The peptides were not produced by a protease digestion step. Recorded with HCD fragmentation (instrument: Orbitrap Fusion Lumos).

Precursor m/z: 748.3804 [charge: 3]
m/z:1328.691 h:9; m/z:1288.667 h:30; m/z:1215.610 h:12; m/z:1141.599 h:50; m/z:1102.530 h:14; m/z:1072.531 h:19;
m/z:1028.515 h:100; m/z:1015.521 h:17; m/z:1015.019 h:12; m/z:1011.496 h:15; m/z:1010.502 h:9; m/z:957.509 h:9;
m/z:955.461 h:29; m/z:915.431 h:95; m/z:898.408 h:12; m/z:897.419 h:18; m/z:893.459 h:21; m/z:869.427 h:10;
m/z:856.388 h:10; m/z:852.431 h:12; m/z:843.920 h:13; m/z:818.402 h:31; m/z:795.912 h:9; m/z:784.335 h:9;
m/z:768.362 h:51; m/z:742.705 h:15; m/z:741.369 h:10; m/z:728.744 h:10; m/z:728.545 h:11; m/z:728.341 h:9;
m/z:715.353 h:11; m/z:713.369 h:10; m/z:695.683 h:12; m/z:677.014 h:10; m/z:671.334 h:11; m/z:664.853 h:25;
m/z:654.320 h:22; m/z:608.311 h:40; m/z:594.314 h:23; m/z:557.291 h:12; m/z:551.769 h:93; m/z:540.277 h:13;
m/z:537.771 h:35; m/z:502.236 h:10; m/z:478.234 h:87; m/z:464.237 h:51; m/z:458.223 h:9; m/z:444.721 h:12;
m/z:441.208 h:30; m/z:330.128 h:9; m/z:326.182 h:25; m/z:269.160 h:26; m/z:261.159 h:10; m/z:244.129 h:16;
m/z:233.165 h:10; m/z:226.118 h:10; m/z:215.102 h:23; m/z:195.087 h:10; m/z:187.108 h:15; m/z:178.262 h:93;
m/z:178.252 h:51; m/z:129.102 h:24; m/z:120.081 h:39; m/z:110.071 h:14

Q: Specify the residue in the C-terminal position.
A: The residue is leucine or isoleucine (L/I).

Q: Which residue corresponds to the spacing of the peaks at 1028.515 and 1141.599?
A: The step is 113.084; leucine or isoleucine (L/I) has residue mass 113.084 and matches it.

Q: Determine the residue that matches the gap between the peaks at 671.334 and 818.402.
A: The gap amounts to 147.068; the matching residue is phenylalanine (F) at residue mass 147.068.

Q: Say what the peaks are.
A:
  269.160 y2
  326.182 y3
  441.208 y4
  540.277 y5
  654.320 y6
  768.362 y7
  915.431 y8
  1028.515 y9
  1141.599 y10
  1288.667 y11
  713.369 y12++
  843.920 y14++
  893.459 y15++
  957.509 y16++
  1015.019 y17++
  677.014 y17+++
  1072.531 y18++
  715.353 y18+++
  215.102 b2
  330.128 b3
  458.223 b4
  557.291 b5
  671.334 b6
  818.402 b7
  955.461 b8
  478.234 b8++
  1102.530 b9
  551.769 b9++
  1215.610 b10
  608.311 b10++
  1328.691 b11
  664.853 b11++
  852.431 b14++
  897.419 y8-H2O
  898.408 y8-NH3
  1010.502 y9-H2O
  1011.496 y9-NH3
  187.108 a2
  742.705 precursor-NH3+++
  195.087 int GH
  233.165 int FI-CO
  244.129 int DK
  261.159 int FI
  110.071 immonium H
  120.081 immonium F
  1015.521 y17++ isotope

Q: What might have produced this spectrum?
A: VDDKVNFHFILFNNVDGHL
Certainty: firm